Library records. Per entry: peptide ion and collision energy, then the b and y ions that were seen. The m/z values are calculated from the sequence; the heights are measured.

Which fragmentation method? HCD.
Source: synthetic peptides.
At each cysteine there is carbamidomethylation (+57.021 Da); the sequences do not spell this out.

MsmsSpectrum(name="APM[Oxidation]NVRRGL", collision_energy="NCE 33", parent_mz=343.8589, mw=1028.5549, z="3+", mz_values=np.array([132.102,169.097,189.123,251.166,300.701,345.224,357.722,431.240,479.766,501.326,600.394,714.437]), intensity_values=np.array([25,52,30,20,88,119,999,789,539,17,20,32]), label=["y1","b2","y2","y4 2+","y5 2+","y3","y6 2+","y7 2+","y8 2+","y4","y5","y6"])

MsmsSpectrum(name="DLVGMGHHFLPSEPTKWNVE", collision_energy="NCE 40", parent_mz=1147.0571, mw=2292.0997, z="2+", mz_values=np.array([148.060,229.118,247.129,328.187,385.208,516.249,554.274,573.270,675.346,710.329,847.388,873.446,994.456,1089.521,1089.544,1107.540,1186.574,1291.625,1420.668]), intensity_values=np.array([86,606,246,128,218,38,80,122,139,743,999,101,937,95,95,740,51,39,89]), label=["y1","b2","y2","b3","b4","b5","b10 2+","b6","y5","b7","b8","y7","b9","y9","y19 2+","b10","y10","b12","b13"])

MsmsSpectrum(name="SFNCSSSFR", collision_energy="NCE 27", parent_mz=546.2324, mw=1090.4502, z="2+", mz_values=np.array([175.119,235.108,409.219,429.182,496.251,583.283,743.314,857.357]), intensity_values=np.array([325,336,79,326,274,463,767,999]), label=["y1","b2","y3","y7 2+","y4","y5","y6","y7"])

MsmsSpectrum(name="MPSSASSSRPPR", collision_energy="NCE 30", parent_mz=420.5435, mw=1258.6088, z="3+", mz_values=np.array([175.119,229.101,316.133,369.224,393.714,429.233,472.749,516.265,564.791,944.491,1031.523]), intensity_values=np.array([56,10,6,61,43,55,282,828,999,7,6]), label=["y1","b2","b3","y3","y7 2+","y8 2+","y9 2+","y10 2+","y11 2+","y9","y10"])

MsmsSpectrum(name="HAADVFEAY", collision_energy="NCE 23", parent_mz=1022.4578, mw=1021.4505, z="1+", mz_values=np.array([209.103,280.140,395.167,494.236,641.304,770.347,814.362,841.384]), intensity_values=np.array([66,63,188,499,346,632,37,999]), label=["b2","b3","b4","b5","b6","b7","y7","b8"])

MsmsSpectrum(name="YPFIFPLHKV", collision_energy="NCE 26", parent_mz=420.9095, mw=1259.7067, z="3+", mz_values=np.array([118.086,192.124,246.181,261.123,297.192,370.726,383.240,408.192,427.268,496.324,500.803,521.276,549.329,593.377,668.344,740.445,853.529,1000.598]), intensity_values=np.array([72,42,221,141,324,185,627,253,105,229,383,390,741,999,238,733,338,142]), label=["y1","y3 2+","y2","b2","y5 2+","y6 2+","y3","b3","y7 2+","y4","y8 2+","b4","y9 2+","y5","b5","y6","y7","y8"])

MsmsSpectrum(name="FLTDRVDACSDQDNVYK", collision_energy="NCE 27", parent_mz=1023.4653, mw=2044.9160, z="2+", mz_values=np.array([147.113,310.176,409.245,523.287,638.314,704.812,732.404,766.373,785.352,819.347,847.431,868.881,893.389,918.468,950.413,968.432,1078.499,1165.531,1199.500,1280.558,1314.527,1408.616,1523.643,1637.686,1736.754,1899.818]), intensity_values=np.array([190,999,107,510,77,56,128,321,480,298,786,630,101,207,99,65,214,67,342,574,95,108,451,184,358,87]), label=["y1","y2","y3","y4","y5","b12 2+","b6","y6","y13 2+","b14 2+","b7","b15 2+","y15 2+","b8","b16 2+","y8","b9","b10","y10","b11","y11","b12","b13","b14","b15","b16"])

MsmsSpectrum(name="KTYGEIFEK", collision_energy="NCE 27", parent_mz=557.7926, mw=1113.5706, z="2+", mz_values=np.array([147.113,230.150,276.155,393.213,423.224,443.221,450.235,484.740,493.745,536.308,579.277,665.350,692.361,722.372,839.430,885.435,968.472,986.483]), intensity_values=np.array([186,105,87,17,126,17,8,10,9,100,52,26,100,229,102,697,276,999]), label=["y1","b2","y2","b3","y3","y7 2+","b4","b8 2+","y8 2+","y4","b5","y5","b6","y6","b7","y7","b8","y8"])

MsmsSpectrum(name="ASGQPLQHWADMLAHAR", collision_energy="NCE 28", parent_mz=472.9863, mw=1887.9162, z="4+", mz_values=np.array([159.076,175.119,192.111,227.630,246.156,284.172,344.156,349.692,383.215,403.198,407.205,442.724,454.252,483.579,515.930,535.764,567.336,604.293,668.322,698.377,724.864,773.391,813.404,819.411,884.441,1070.520,1207.579]), intensity_values=np.array([255,60,23,64,48,47,51,67,180,21,47,41,415,15,832,62,173,234,85,109,111,999,141,14,162,108,48]), label=["b2","y1","y3 2+","y4 2+","y2","y5 2+","b4","y6 2+","y3","y10 3+","y7 2+","y8 2+","y4","y12 3+","y13 3+","y9 2+","y5","y10 2+","y11 2+","y6","y12 2+","y13 2+","y7","b8","y8","y9","y10"])

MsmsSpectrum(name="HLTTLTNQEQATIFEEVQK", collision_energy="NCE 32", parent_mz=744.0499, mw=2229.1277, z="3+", mz_values=np.array([147.113,251.150,275.171,283.668,334.192,352.198,374.240,390.200,391.214,453.246,455.243,497.266,503.282,519.764,566.330,583.794,619.312,632.325,661.335,667.377,669.836,726.378,779.393,781.420,892.477,909.479,993.525,1038.521,1064.562,1166.580,1192.621,1237.617,1321.663,1338.665,1451.749]), intensity_values=np.array([160,499,248,15,83,164,233,49,105,207,223,41,294,214,583,51,171,322,65,384,36,17,999,289,415,279,471,285,352,72,173,52,142,33,20]), label=["y1","b2","y2","b5 2+","b6 2+","b3","y3","y6 2+","b7 2+","b4","b8 2+","y8 2+","y4","b9 2+","b5","b10 2+","b11 2+","y5","y11 2+","b6","b12 2+","b13 2+","y6","b7","y7","b8","y8","b9","y9","b10","y10","b11","y11","b12","b13"])